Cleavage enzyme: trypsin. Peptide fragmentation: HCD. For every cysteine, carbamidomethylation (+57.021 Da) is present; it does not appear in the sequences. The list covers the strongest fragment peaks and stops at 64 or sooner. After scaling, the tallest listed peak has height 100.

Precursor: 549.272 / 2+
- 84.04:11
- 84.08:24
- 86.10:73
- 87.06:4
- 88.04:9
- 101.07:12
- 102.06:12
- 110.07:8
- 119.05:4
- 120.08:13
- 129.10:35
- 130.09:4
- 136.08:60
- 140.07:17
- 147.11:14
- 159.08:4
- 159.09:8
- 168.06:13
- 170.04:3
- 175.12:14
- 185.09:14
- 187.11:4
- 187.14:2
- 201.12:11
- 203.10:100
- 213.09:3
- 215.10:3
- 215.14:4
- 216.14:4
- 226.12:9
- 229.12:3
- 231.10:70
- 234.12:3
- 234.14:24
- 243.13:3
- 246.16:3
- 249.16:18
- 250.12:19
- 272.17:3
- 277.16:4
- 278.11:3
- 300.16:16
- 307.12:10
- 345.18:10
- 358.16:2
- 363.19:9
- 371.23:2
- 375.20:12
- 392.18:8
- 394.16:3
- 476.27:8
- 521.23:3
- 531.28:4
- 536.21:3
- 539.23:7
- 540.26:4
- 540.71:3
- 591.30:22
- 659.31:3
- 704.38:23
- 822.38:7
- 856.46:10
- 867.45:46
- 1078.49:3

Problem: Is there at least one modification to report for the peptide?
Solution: No, there is none to report.

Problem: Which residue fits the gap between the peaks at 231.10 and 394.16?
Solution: The residue matching the gap of 163.06 is tyrosine (Y), residue mass 163.06.

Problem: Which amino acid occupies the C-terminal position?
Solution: Lysine (K)

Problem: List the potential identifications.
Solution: TEYLDIESK
Estimated confidence: confident, 99%

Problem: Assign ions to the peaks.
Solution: 84.04 -> E-H2O immonium, 84.08 -> K-NH3 immonium, 86.10 -> L/I immonium, 88.04 -> D immonium, 102.06 -> E immonium, 129.10 -> y1-H2O, 130.09 -> y1-NH3, 136.08 -> Y immonium, 147.11 -> y1, 201.12 -> int LD-CO, 203.10 -> a2, 213.09 -> b2-H2O, 215.14 -> int IE-CO, 216.14 -> y2-H2O, 229.12 -> int LD, 231.10 -> b2, 234.14 -> y2, 243.13 -> int IE, 249.16 -> int YL-CO, 277.16 -> int YL, 345.18 -> y3-H2O, 358.16 -> int DIE, 363.19 -> y3, 392.18 -> int YLD, 394.16 -> b3, 476.27 -> y4, 521.23 -> int EYLD, 540.26 -> p-H2O^2, 591.30 -> y5, 704.38 -> y6, 867.45 -> y7

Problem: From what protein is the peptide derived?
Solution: Adhesion G protein-coupled receptor E1 (ADGRE1, Q14246), residues 430 to 438.

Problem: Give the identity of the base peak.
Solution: What appears at m/z 203.10 is a2, namely the first 2 residues (TE), charge 1+, minus CO.

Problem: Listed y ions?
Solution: y1, y2, y3, y4, y5, y6 and y7.

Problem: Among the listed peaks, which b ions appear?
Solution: b2 and b3.